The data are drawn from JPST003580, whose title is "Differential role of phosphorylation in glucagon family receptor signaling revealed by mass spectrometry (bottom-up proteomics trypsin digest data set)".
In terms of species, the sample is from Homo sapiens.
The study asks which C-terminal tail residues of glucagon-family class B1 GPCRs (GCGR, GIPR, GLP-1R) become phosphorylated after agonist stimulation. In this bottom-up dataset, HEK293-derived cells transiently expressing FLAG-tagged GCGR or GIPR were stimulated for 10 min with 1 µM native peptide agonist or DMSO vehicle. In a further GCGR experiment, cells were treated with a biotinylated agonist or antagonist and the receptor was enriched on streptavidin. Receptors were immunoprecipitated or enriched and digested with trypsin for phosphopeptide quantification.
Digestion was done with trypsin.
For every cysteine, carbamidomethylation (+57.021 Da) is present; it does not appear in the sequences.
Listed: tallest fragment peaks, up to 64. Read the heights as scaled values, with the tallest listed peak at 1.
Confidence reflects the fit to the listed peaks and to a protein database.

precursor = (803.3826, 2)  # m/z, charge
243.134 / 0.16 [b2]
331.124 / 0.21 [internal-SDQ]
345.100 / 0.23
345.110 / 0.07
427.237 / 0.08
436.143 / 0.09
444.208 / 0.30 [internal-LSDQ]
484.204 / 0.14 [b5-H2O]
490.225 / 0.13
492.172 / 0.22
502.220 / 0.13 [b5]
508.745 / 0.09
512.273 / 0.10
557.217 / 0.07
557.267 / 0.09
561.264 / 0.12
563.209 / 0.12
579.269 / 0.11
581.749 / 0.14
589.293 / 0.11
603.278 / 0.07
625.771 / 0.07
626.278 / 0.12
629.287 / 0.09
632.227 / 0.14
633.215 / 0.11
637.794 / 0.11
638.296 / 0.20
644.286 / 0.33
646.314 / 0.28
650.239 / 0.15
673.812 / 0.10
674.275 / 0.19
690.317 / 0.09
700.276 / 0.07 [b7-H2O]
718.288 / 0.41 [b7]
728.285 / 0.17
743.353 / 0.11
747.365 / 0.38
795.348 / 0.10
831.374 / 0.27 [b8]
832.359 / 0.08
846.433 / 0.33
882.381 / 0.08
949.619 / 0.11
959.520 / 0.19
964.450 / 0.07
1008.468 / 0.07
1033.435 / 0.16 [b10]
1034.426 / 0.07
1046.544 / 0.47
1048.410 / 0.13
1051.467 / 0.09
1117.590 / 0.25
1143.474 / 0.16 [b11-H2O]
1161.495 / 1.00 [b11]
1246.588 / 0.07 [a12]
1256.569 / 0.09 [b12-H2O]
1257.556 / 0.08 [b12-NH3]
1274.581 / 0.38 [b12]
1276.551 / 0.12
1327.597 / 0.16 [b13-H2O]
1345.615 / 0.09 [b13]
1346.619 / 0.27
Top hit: LEGDSTDLSDQIAEL
Match confidence: 99%
Other candidates: -
Modified residues: none
Precursor mass error: +5.6 ppm
Backbone bonds with an ion: 8 of 14
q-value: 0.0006
Organism: Homo sapiens
Observed mass: 1604.751 Da
Termini: one end was not made by the enzyme
Order not fixed by the main ion series: L1-E2, G3-S5, T6-D7, S9-D10, E14-L15